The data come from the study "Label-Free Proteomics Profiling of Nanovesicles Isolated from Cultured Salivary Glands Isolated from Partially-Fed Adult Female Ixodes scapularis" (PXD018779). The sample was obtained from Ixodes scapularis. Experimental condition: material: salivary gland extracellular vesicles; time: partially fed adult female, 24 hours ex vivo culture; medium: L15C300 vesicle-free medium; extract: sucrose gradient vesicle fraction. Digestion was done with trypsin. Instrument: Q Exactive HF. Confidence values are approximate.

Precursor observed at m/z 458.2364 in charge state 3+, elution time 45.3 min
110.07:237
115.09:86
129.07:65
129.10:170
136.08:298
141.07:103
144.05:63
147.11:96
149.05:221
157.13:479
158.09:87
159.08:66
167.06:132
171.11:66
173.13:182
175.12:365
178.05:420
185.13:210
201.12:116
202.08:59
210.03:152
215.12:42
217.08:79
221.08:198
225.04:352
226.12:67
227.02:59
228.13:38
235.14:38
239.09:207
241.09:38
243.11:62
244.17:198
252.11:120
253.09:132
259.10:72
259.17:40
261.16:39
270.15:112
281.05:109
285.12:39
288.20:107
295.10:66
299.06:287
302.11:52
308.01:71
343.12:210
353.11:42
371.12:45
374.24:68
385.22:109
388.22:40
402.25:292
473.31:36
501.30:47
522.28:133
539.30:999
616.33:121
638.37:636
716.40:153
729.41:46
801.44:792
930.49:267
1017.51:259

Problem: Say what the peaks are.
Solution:
- immonium H, 110.07
- AG internal, 129.07
- immonium Y, 136.08
- a2, 157.13
- y1-NH3, 158.09
- y1, 175.12
- b2, 185.13
- NS internal, 202.08
- SE internal, 217.08
- NL internal, 228.13
- GNS-H2O internal, 241.09
- AGN internal, 243.11
- HN internal, 252.11
- GNS internal, 259.10
- y4^2, 270.15
- y2, 288.20
- y3-NH3, 385.22
- y3, 402.25
- y4-NH3, 522.28
- y4, 539.30
- y5, 638.37
- y6, 801.44
- y7, 930.49
- y8, 1017.51

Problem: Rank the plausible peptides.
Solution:
* IAGNSEYVHNLR [0.99]

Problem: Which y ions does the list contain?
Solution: y1, y2, y3, y4, y5, y6, y7 and y8.